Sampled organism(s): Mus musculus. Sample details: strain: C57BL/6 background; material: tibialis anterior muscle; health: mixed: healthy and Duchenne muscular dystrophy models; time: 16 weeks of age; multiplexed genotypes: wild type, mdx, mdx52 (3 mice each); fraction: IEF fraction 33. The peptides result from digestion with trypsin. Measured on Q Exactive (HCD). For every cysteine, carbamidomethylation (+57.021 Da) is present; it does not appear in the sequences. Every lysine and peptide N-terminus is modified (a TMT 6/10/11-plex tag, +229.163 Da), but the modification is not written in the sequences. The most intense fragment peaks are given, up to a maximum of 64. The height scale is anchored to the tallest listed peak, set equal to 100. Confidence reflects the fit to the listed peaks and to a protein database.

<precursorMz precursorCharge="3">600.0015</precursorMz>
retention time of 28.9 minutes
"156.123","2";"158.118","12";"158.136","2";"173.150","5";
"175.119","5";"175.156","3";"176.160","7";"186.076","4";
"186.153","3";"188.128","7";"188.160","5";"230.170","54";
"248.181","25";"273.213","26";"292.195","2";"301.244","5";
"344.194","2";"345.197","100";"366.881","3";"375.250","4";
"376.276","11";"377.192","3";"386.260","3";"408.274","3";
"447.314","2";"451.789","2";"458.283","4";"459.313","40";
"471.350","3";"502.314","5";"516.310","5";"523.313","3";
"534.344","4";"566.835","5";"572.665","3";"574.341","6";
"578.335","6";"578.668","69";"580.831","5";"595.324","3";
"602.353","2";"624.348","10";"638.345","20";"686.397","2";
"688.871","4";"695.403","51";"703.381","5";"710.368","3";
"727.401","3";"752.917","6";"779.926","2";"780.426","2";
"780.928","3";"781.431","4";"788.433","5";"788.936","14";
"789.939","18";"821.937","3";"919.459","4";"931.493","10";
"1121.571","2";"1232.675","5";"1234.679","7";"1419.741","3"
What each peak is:
376.28 y1
523.31 y2
638.35 y3
727.40 y8++
345.20 b1
458.28 b2
408.27 b3++
451.79 b4++
516.31 b5++
580.83 b6++
459.31 y2-CH4SO
574.34 y3-CH4SO
703.38 y4-CH4SO
919.46 y6-CH4SO
695.40 y8-CH4SO++
578.67 prec-CH4SO+++
230.17 intact tag
Peptide call: N(deam)LKSEEDM(ox)K (confident, 99%)
PTMs: deamidation on N1 and oxidation on M8
Molecular formula: C68[13C]12H135N14[15N]3O26S
Precursor mass error: +1.6 ppm
Matched intensity: 59%
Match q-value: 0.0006
Source protein: Myoglobin (Mb, P04247)
Taxon: Mus musculus